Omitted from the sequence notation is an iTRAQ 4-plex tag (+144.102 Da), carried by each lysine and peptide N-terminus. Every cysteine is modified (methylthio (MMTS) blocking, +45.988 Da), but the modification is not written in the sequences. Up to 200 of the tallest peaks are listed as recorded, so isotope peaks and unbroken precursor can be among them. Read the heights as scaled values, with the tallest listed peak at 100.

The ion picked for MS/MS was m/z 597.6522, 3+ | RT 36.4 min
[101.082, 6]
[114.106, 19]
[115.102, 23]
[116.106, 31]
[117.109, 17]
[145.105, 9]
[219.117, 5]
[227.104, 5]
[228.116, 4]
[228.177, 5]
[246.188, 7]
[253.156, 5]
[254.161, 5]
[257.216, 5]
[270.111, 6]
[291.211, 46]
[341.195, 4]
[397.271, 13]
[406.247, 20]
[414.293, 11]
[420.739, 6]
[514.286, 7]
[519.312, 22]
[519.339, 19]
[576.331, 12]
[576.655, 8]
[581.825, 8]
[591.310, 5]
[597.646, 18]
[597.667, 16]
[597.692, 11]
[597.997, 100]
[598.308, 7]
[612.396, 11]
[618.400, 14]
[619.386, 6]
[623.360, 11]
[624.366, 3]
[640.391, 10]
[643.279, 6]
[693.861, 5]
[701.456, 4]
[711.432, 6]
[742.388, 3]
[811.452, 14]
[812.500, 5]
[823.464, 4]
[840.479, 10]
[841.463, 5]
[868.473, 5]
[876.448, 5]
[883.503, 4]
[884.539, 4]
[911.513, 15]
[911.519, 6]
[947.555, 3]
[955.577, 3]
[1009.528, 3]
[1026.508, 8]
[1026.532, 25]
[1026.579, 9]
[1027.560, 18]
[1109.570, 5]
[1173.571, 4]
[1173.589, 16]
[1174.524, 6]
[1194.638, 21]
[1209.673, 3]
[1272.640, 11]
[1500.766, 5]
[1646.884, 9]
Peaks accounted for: 291.211 (y1) | 406.247 (y2) | 618.400 (y4) | 414.293 (b2) | 640.391 (b4) | 711.432 (b5) | 840.479 (b6) | 420.739 (b6^2+) | 911.513 (b7) | 1026.532 (b8) | 1173.571 (b9) | 1272.640 (b10) | 1500.766 (b12) | 397.271 (b2-17) | 623.360 (b4-17) | 1009.528 (b8-17) | 1109.570 (b9-64) | 612.396 (a4) | 114.106 (tag reporter) | 115.102 (tag reporter) | 116.106 (tag reporter) | 117.109 (tag reporter) | 624.366 (b4-17 isotope)
Candidate peptides:
- IRPEAEADM[+15.9949]VLDK: secure
Chemical formula: C71[13C]6H131N19[15N]2O25S
Precursor mass error: -7.8 ppm
Bonds covered: 10 of 12
Residues the ladder does not order: I1-R2, P3-E4

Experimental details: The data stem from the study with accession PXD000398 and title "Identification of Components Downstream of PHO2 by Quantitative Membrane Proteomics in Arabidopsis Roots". Source species: Arabidopsis thaliana. The study searched for proteins downstream of the ubiquitin-conjugating enzyme PHO2 in Arabidopsis roots. It used iTRAQ-labelled quantitative membrane proteomics, comparing wild type and the pho2 mutant under two phosphate growth conditions, with SCX-fractionated replicate sets. Experimental condition: material: root; fraction: SCX fraction 48. Protease used: trypsin. MS instrument: TripleTOF 5600.